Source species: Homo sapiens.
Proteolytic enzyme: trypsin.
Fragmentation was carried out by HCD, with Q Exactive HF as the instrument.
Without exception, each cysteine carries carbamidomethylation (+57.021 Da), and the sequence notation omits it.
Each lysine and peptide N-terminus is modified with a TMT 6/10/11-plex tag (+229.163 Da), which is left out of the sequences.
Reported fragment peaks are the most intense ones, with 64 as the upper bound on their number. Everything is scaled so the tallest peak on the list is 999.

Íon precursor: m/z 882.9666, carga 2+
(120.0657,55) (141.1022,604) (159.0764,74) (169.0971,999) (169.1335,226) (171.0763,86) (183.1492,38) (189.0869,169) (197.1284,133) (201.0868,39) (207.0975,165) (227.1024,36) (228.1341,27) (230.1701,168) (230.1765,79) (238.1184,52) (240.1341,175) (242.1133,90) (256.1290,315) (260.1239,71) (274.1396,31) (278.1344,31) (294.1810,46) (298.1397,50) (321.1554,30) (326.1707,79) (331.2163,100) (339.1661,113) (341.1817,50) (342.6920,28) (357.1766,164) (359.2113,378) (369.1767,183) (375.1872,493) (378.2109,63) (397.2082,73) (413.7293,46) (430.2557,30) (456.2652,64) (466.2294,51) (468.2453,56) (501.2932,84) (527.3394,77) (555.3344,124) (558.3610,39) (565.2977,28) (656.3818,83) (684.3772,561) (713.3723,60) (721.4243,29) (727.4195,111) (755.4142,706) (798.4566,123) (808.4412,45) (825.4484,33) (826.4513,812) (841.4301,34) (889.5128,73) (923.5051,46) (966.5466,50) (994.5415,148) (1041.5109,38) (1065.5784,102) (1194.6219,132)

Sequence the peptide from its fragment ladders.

Precursor (2+) at m/z 882.9666: neutral mass 1763.919 Da.

In the y series, reading runs from the C-terminus and begins at water plus a proton (19.018):
y1 120.0657: +101.0479 = T
y2 207.0975: +87.0318 = S
y3 278.1344: +71.0369 = A
y4 375.1872: +97.0528 = P
Remaining mass between the last y ion and MH+: 1389.74 = unidentified residues

With a proton (1.007) as the starting point, the b ladder from the N-terminus reads:
b1 359.2113: +358.2040 = E with the terminal +229.16
b2 456.2652: +97.0539 = P
b3 555.3344: +99.0692 = V
b4 684.3772: +129.0428 = E
b5 755.4142: +71.0370 = A
b6 826.4513: +71.0371 = A
b7 923.5051: +97.0538 = P
b8 994.5415: +71.0364 = A
b9 1065.5784: +71.0369 = A
b10 1194.6219: +129.0435 = E

The complement of y 375.1872 lies 196.12 from b 1194.6219: maybe P + V; order not shown

That gives EPVEAAPAAE[196.12 Da]PAST; these steps do not settle the rest.

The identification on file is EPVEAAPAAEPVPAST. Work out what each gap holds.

196.12 = PV (calculated 196.121)
Calculated mass 1763.914 Da; observed 1763.919 Da.

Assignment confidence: very strong
Assigned peaks: 120.0657 -> y1+, 207.0975 -> y2+, 278.1344 -> y3+, 375.1872 -> y4+, 359.2113 -> b1+, 456.2652 -> b2+, 555.3344 -> b3+, 684.3772 -> b4+, 755.4142 -> b5+, 826.4513 -> b6+, 923.5051 -> b7+, 994.5415 -> b8+, 1065.5784 -> b9+, 1194.6219 -> b10+, 189.0869 -> y2-H2O+, 260.1239 -> y3-H2O+, 357.1766 -> y4-H2O+, 808.4412 -> b6-H2O+, 331.2163 -> a1+, 527.3394 -> a3+, 656.3818 -> a4+, 727.4195 -> a5+, 798.4566 -> a6+, 966.5466 -> a8+, 141.1022 -> AP-CO internal, 159.0764 -> AS internal, 169.0971 -> AP internal, 169.1335 -> PV-CO internal, 197.1284 -> PV internal, 201.0868 -> EA internal, 227.1024 -> EP internal, 238.1184 -> PAS-H2O internal, 240.1341 -> AAP internal, 256.1290 -> PAS internal, 294.1810 -> PVP internal, 298.1397 -> AEP internal, 326.1707 -> PVE internal, 369.1767 -> EAAP internal, 397.2082 -> PVEA internal, 466.2294 -> PAAEP internal, 468.2453 -> PVEAA internal, 565.2977 -> PVEAAP internal, 230.1701 -> intact tag